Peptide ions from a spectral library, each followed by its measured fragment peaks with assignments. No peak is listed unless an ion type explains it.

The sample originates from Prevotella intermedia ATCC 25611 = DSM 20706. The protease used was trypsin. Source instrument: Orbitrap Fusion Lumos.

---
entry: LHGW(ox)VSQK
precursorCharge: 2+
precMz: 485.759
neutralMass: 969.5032
ms2:
- {moz: 84.044, rel: 0.084, ann: "Imm-Q-NH3"}
- {moz: 84.080, rel: 0.306, ann: "Imm-K-NH3"}
- {moz: 86.096, rel: 0.348, ann: "Imm-L/I"}
- {moz: 101.071, rel: 0.204, ann: "Imm-Q"}
- {moz: 110.071, rel: 0.653, ann: "Imm-H"}
- {moz: 129.102, rel: 0.799, ann: "y1-H2O"}
- {moz: 130.086, rel: 0.241, ann: "y1-NH3"}
- {moz: 147.113, rel: 0.465, ann: "y1"}
- {moz: 187.107, rel: 0.052, ann: "int VS"}
- {moz: 195.087, rel: 0.098, ann: "int HG"}
- {moz: 216.098, rel: 0.084, ann: "int SQ"}
- {moz: 223.155, rel: 0.392, ann: "a2"}
- {moz: 251.150, rel: 1.000, ann: "b2"}
- {moz: 257.161, rel: 0.054, ann: "y2-H2O"}
- {moz: 258.145, rel: 0.166, ann: "y2-NH3"}
- {moz: 260.103, rel: 0.147, ann: "int GW(ox)"}
- {moz: 275.172, rel: 0.103, ann: "y2"}
- {moz: 308.172, rel: 0.244, ann: "b3"}
- {moz: 359.171, rel: 0.061, ann: "int GW(ox)V"}
- {moz: 362.203, rel: 0.346, ann: "y3"}
- {moz: 397.164, rel: 0.074, ann: "int HGW(ox)"}
- {moz: 420.211, rel: 0.107, ann: "y7-H2O++"}
- {moz: 420.707, rel: 0.116, ann: "y7-NH3++"}
- {moz: 429.217, rel: 0.837, ann: "y7++"}
- {moz: 446.204, rel: 0.070, ann: "int GW(ox)VS"}
- {moz: 461.272, rel: 0.122, ann: "y4"}
- {moz: 496.231, rel: 0.110, ann: "int HGW(ox)V"}
- {moz: 510.247, rel: 0.108, ann: "b4"}
- {moz: 609.312, rel: 0.076, ann: "b5"}
- {moz: 645.337, rel: 0.136, ann: "y5-H2O"}
- {moz: 678.334, rel: 0.053, ann: "b6-H2O"}
- {moz: 702.357, rel: 0.194, ann: "y6-H2O"}
- {moz: 703.347, rel: 0.074, ann: "y6-NH3"}
- {moz: 720.369, rel: 0.692, ann: "y6"}
- {moz: 857.431, rel: 0.075, ann: "y7"}
Certainty: 90%

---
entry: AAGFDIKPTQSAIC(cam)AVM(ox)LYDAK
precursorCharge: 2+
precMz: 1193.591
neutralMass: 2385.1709
ms2:
- {moz: 120.080, rel: 0.131, ann: "Imm-F"}
- {moz: 129.102, rel: 0.767, ann: "y1-H2O"}
- {moz: 136.075, rel: 0.087, ann: "Imm-Y"}
- {moz: 143.081, rel: 0.157, ann: "b2"}
- {moz: 147.112, rel: 0.190, ann: "y1"}
- {moz: 200.103, rel: 0.170, ann: "b3"}
- {moz: 218.150, rel: 0.463, ann: "y2"}
- {moz: 309.156, rel: 0.127, ann: "int PTQ-H2O"}
- {moz: 319.176, rel: 0.210, ann: "a4"}
- {moz: 320.124, rel: 0.649, ann: "int GFD"}
- {moz: 327.167, rel: 0.089, ann: "int PTQ"}
- {moz: 333.177, rel: 0.149, ann: "y3"}
- {moz: 347.172, rel: 0.134, ann: "b4"}
- {moz: 350.135, rel: 0.089, ann: "int YDA"}
- {moz: 391.161, rel: 0.288, ann: "int AGFD"}
- {moz: 416.194, rel: 0.189, ann: "int AIC(cam)A"}
- {moz: 434.203, rel: 0.102, ann: "a5"}
- {moz: 444.188, rel: 0.271, ann: "b5-H2O"}
- {moz: 462.199, rel: 1.000, ann: "b5"}
- {moz: 485.235, rel: 0.214, ann: "int PTQSA"}
- {moz: 496.240, rel: 0.400, ann: "y4"}
- {moz: 547.288, rel: 0.399, ann: "a6"}
- {moz: 575.283, rel: 0.345, ann: "b6"}
- {moz: 594.305, rel: 0.088, ann: "b12++"}
- {moz: 598.320, rel: 0.277, ann: "int PTQSAI"}
- {moz: 609.323, rel: 0.192, ann: "y5"}
- {moz: 692.362, rel: 0.365, ann: "y6-CH4SO"}
- {moz: 756.360, rel: 0.285, ann: "y6"}
- {moz: 791.428, rel: 0.182, ann: "y7-CH4SO"}
- {moz: 906.456, rel: 0.106, ann: "y16++"}
- {moz: 926.463, rel: 0.121, ann: "y8"}
- {moz: 1022.500, rel: 0.279, ann: "y9-CH4SO"}
- {moz: 1086.495, rel: 0.201, ann: "y9"}
- {moz: 1161.599, rel: 0.218, ann: "precursor-CH4SO++"}
- {moz: 1199.569, rel: 0.099, ann: "y10"}
- {moz: 1206.617, rel: 0.139, ann: "y11-CH4SO"}
- {moz: 1270.614, rel: 0.098, ann: "y11"}
- {moz: 1293.653, rel: 0.165, ann: "y12-CH4SO"}
- {moz: 1300.686, rel: 0.236, ann: "b13"}
- {moz: 1619.806, rel: 0.680, ann: "y15-CH4SO"}
- {moz: 1683.807, rel: 0.584, ann: "y15"}
Certainty: 99%